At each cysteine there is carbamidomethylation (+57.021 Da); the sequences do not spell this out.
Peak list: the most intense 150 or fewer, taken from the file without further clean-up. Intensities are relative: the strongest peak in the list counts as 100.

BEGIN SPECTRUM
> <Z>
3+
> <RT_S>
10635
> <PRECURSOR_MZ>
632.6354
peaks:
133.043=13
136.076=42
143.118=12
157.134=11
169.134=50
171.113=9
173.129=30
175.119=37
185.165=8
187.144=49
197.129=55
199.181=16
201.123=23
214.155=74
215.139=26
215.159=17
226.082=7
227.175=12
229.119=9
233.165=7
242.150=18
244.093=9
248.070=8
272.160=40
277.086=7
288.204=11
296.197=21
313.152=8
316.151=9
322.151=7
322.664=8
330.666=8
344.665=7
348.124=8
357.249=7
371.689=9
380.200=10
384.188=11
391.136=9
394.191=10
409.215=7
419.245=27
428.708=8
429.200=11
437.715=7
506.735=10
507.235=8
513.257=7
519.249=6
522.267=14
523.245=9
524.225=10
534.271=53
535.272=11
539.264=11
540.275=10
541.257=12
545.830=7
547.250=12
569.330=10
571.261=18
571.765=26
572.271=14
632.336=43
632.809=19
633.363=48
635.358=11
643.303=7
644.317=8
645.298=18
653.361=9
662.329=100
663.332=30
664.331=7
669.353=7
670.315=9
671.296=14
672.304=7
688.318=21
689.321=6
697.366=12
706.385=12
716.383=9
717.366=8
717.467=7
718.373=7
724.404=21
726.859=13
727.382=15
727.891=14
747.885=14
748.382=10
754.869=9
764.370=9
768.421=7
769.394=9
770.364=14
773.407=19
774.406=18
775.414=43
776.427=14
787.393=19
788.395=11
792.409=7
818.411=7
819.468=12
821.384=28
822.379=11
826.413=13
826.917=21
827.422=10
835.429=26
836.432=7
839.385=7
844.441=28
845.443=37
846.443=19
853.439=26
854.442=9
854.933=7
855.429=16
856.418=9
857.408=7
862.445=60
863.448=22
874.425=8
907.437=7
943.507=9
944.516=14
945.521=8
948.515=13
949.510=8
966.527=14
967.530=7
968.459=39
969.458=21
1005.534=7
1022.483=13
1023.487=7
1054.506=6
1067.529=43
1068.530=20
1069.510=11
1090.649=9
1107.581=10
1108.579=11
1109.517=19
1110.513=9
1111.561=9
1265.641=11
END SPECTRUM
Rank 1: QQHFFVSCSLQDMLR - near certain, 99%
Mods: only the fixed ones
Molecular formula: C82H126N24O24S2
Error: +1.3 ppm
Bonds covered: 12 of 14
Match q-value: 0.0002
Neutral mass: 1894.884 Da
Order not shown by the fragments: Q1-H3
Ions assigned:
| m/z | ion |
|---|---|
| 662.329 | y5 |
| 862.445 | y7 |
| 534.271 | y4 |
| 775.414 | y6 |
| 175.119 | y1 |
| 663.332 | y5 13C |
| 844.441 | y7-H2O |
| 419.245 | y3 |
| 863.448 | y7 13C |
| 688.318 | b5 |
| 787.393 | b6 |
| 1109.517 | y9 |
| 645.298 | y5-NH3 |
| 671.296 | b5-NH3 |
| 770.364 | b6-NH3 |
| 1022.483 | y8 |
| 133.043 | Imm-C(cam) |
| 541.257 | b4 |
| 535.272 | y4 13C |
| 788.395 | b6 13C |
| 288.204 | y2 |
| 429.200 | b7-NH3²⁺ |
| 524.225 | b4-NH3 |
| 394.191 | b3 |
| 856.418 | b7-H2O |
| 1110.513 | y9 13C |
| 523.245 | b4-H2O |
| 670.315 | b5-H2O |
| 322.664 | y5-H2O²⁺ |
| 874.425 | b7 |
| 428.708 | b7-H2O²⁺ |
| 644.317 | y5-H2O |
| 672.304 | b5-NH3 13C |
| 857.408 | b7-NH3 |
| 344.665 | b5²⁺ |
| 437.715 | b7²⁺ |
| 513.257 | a4 |
| 664.331 | y5 13C2 |
| 1023.487 | y8 13C |
| 689.321 | b5 13C |
Probably mixed in: TLGLPTNAYIEALTYTR/3 at m/z 633.01, with b2 215.139, b3 272.160, y4 540.275, y5 653.361, y6 724.404, y7 853.439, y8 966.527

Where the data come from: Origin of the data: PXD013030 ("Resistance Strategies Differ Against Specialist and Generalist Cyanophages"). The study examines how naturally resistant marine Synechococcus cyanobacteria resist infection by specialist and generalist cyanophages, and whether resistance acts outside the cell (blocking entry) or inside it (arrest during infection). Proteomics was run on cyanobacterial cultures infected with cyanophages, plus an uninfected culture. Sample conditions: organism: Synechococcus; treatment: cyanophage infection. Proteolytic enzyme: trypsin. Mass spectrometer Q Exactive, fragmentation HCD.